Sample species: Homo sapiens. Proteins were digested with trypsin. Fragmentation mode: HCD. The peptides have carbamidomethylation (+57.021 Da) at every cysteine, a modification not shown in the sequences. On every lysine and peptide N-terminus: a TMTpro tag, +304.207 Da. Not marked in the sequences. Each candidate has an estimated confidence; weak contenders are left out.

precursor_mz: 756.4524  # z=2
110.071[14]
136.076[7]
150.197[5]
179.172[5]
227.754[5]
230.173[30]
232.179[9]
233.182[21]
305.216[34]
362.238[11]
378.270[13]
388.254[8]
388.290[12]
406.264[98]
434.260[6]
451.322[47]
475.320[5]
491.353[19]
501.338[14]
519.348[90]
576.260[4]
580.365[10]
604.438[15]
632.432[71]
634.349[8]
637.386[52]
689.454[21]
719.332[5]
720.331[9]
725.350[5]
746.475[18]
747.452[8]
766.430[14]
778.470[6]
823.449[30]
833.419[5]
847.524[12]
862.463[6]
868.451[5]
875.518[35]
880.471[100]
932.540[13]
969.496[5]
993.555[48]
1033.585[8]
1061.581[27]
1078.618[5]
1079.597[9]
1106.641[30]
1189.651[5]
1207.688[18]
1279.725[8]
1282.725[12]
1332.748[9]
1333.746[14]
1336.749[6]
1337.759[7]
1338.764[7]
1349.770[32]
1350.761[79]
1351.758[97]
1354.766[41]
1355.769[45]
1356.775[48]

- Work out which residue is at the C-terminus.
  K (lysine).

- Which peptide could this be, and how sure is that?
  TIIGGEGEK
Match confidence: very high

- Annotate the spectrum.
  451.322  y(1)
580.365  y(2)
637.386  y(3)
766.430  y(4)
823.449  y(5)
880.471  y(6)
993.555  y(7)
1106.641  y(8)
406.264  b(1)
519.348  b(2)
632.432  b(3)
689.454  b(4)
746.475  b(5)
875.518  b(6)
932.540  b(7)
1061.581  b(8)
862.463  y(6)-H2O
501.338  b(2)-H2O
378.270  a(1)
491.353  a(2)
604.438  a(3)
847.524  a(6)
1033.585  a(8)
747.452  prec-H2O(2+)
305.216  intact tag

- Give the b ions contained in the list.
  b1, b2, b3, b4, b5, b6, b7 and b8.

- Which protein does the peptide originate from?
  U3 small nucleolar RNA-associated protein 25 homolog (UTP25, Q68CQ4), residues 457 to 465.

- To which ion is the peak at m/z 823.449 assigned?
  At m/z 823.449 the ion is y(5), which denotes the last 5 residues (GEGEK), charge 1+.